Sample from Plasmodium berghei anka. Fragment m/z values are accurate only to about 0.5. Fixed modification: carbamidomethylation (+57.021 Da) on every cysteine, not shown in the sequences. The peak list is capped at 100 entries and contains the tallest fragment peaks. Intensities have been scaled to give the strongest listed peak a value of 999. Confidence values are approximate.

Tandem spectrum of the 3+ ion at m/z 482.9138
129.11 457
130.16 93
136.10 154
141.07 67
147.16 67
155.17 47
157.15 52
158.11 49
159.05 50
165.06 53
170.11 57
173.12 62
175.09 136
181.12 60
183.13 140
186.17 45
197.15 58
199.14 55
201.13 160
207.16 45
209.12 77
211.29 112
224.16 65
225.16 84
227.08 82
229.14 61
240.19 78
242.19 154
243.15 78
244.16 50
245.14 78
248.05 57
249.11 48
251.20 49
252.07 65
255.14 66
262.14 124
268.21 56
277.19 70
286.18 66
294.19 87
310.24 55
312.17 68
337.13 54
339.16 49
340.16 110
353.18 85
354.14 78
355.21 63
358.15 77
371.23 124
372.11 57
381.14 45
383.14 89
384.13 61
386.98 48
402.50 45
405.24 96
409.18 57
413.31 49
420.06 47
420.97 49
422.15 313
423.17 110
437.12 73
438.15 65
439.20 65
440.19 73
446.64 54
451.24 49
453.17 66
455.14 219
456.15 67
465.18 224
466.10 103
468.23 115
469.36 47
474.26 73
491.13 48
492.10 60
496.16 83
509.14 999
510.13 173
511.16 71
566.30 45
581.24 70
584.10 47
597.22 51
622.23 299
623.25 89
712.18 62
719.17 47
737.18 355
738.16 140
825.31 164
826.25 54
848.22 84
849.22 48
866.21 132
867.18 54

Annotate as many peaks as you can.
175.09 -> y1, 262.14 -> y2, 422.15 -> y3, 509.14 -> y4, 622.23 -> y5, 737.18 -> y6, 866.21 -> y7, 242.19 -> b2, 371.23 -> b3, 468.23 -> b4, 581.24 -> b5, 825.31 -> b7, 491.13 -> y4-H2O, 224.16 -> b2-H2O, 225.16 -> b2-NH3, 353.18 -> b3-H2O, 451.24 -> b4-NH3, 423.17 -> y3 isotope, 469.36 -> b4 isotope, 510.13 -> y4 isotope, 623.25 -> y5 isotope, 738.16 -> y6 isotope, 826.25 -> b7 isotope, 867.18 -> y7 isotope

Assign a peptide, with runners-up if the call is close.
LKEPLEDLSCSR
Assignment confidence: near certain

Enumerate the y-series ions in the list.
y1, y2, y3, y4, y5, y6 and y7.

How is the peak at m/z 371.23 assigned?
At m/z 371.23: b3, corresponding to the first 3 residues (LKE), charge 1+.

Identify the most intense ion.
The ion y4 gives the peak at m/z 509.14; it corresponds to the last 4 residues (SCSR), charge 1+.

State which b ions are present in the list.
b2, b3, b4, b5 and b7.